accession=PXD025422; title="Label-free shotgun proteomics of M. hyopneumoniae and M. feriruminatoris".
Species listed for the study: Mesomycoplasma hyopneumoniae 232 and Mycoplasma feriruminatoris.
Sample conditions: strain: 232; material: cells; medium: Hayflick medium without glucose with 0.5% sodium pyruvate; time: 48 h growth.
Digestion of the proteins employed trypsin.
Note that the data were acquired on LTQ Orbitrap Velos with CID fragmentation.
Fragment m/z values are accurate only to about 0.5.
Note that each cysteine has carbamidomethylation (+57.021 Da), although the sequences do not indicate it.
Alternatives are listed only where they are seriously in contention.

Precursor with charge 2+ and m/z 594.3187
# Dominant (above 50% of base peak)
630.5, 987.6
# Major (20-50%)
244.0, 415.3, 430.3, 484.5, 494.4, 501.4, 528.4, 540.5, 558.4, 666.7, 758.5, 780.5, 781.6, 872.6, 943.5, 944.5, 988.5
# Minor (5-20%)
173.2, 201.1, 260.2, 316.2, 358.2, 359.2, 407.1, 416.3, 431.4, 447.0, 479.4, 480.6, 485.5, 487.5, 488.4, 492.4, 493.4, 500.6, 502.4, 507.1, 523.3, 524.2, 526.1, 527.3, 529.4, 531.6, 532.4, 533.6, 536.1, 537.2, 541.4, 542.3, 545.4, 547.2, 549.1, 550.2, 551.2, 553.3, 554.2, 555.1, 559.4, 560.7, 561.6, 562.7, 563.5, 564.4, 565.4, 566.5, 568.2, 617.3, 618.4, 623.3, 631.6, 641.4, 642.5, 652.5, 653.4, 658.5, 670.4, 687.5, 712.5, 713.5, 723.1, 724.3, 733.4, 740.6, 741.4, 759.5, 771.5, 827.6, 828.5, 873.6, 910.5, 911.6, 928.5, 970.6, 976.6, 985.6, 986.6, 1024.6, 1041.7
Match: SLDNQEAGLLK
Estimated probability: 99%
Modified residues: none; Molecular formula: C50H86N14O19; Error: +2.9 ppm; Bond coverage: 6 of 10; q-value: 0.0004; Species: Mesomycoplasma hyopneumoniae; Neutral mass: 1186.623 Da
Fragment annotation: a2 (173.2), b2 (201.1), y2 (260.2), b3 (316.2), b4 or y4 (430.3), y5 (501.4), y5 isotope (502.4), b5 (558.4), y6 (630.5), y6 isotope (631.6), b6 (687.5), b7-NH3 (741.4), b7 or y7 (758.5), y8 (872.6), y8 isotope (873.6), b9-H2O (910.5), b9 (928.5), y9-NH3 (970.6), y9 (987.6), y9 isotope (988.5), b10-NH3 (1024.6), b10 (1041.7)